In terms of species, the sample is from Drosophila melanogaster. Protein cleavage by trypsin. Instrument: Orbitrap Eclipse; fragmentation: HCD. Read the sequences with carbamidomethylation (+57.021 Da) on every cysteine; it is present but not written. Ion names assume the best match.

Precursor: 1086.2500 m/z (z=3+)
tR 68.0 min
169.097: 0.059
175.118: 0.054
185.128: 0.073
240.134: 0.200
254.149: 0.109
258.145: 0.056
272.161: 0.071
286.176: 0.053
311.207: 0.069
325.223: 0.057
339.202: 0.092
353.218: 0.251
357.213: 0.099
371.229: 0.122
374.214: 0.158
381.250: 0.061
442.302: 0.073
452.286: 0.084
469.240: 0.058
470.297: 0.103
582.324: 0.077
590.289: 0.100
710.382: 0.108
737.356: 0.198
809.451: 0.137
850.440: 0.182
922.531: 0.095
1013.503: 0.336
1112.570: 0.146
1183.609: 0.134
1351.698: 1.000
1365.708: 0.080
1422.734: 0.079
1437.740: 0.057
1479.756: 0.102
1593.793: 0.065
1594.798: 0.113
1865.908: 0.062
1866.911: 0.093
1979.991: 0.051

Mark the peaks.
AP internal 169.097
y1 175.118
b2 185.128
APA internal 240.134
b3-H2O 254.149
ASV internal 258.145
b3 272.161
SVV internal 286.176
PAAV internal 339.202
b4-H2O 353.218
ASVV internal 357.213
b4 371.229
y3 374.214
a5 442.302
b5-H2O 452.286
PGTVN internal 469.240
b5 470.297
PGTVNL internal 582.324
y5 590.289
y6 737.356
y7 850.440
y8 1013.503
y9 1112.570
y10 1183.609
y12 1351.698
y13 1422.734
y14 1479.756
y15 1593.793
y15 isotope 1594.798
y19 1865.908
y19 isotope 1866.911

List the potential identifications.
LASVVPGTVNLQVLGSGANGAPAAVYLFTDQAR, 99%